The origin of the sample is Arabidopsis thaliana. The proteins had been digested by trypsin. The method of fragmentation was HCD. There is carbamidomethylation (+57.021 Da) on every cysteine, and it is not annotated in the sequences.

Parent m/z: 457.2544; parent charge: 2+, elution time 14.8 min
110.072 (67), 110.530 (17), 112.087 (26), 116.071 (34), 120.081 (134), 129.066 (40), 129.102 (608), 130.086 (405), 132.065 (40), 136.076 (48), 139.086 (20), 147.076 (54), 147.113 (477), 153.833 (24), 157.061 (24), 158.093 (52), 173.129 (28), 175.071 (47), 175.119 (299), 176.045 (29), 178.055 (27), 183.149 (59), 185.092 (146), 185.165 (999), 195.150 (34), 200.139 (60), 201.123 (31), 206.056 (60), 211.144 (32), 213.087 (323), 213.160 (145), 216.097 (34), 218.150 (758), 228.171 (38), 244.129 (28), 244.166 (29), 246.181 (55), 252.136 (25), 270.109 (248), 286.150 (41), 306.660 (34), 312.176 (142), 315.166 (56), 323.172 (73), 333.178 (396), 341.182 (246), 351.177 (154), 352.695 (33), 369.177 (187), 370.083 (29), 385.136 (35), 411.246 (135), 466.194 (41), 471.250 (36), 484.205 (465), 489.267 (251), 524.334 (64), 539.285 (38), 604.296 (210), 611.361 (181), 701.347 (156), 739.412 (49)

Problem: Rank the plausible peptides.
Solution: IVPDGVN(deam)AK
How sure: 0.99

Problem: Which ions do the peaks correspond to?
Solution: 185.17 is a2 | 218.15 is y2 | 129.10 is y1-18 | 147.11 is y1 | 484.21 is int(PDGVN(deam)) | 130.09 is y1-17 | 333.18 is y3 | 213.09 is int(PD) | 489.27 is y5 | 270.11 is int(PDG) | 604.30 is y6 | 369.18 is int(VPDG) | 701.35 is y7 | 351.18 is y7^2 | 185.09 is int(PD-28) | 213.16 is b2 | 200.14 is y2-18 | 315.17 is y3-18 | 195.15 is b2-18 | 201.12 is y2-17